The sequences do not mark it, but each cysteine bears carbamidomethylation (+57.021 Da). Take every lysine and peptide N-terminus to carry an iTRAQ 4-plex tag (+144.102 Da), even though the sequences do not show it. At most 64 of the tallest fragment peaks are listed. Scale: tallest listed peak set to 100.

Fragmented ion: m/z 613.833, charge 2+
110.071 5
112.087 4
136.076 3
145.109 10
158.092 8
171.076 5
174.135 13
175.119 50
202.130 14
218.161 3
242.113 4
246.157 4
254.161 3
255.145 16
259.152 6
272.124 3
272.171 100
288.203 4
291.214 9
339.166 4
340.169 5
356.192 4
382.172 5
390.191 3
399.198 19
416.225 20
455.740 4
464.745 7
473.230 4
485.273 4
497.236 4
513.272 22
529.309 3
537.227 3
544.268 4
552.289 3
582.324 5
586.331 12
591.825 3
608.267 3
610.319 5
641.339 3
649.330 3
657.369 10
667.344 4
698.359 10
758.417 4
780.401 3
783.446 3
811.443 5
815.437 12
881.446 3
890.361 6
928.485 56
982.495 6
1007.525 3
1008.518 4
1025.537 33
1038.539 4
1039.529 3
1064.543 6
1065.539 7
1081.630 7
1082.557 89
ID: GPP(+15.99)GTAGIP(+15.99)GAR
Reliability: 75%
Precursor neutral mass: 1225.651 Da
Annotated peaks: 112.087 immonium R-NH3, 145.109 tag ion, 158.092 y1-NH3, 171.076 int P(+15.99)G, 174.135 a1, 175.119 y1, 202.130 b1, 242.113 int P(+15.99)GA, 246.157 y2, 272.124 int P(+15.99)GT, 399.198 y4-NH3, 416.225 y4, 455.740 y10-H2O^2, 464.745 y10^2, 497.236 int PP(+15.99)GTAG, 513.272 y11^2, 529.309 y5, 552.289 b5-H2O, 586.331 y6, 641.339 b6, 657.369 y7, 698.359 b7, 758.417 y8, 783.446 a8, 811.443 b8, 815.437 y9, 928.485 y10, 1007.525 y11-H2O, 1008.518 y11-NH3, 1025.537 y11

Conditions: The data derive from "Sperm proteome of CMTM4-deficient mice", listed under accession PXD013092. Sample organism: Mus musculus. The sample: material: sperm; itraq mix: Cmtm4 knockout and wild type. Enzymatic digestion was performed using trypsin. Recorded on Q Exactive.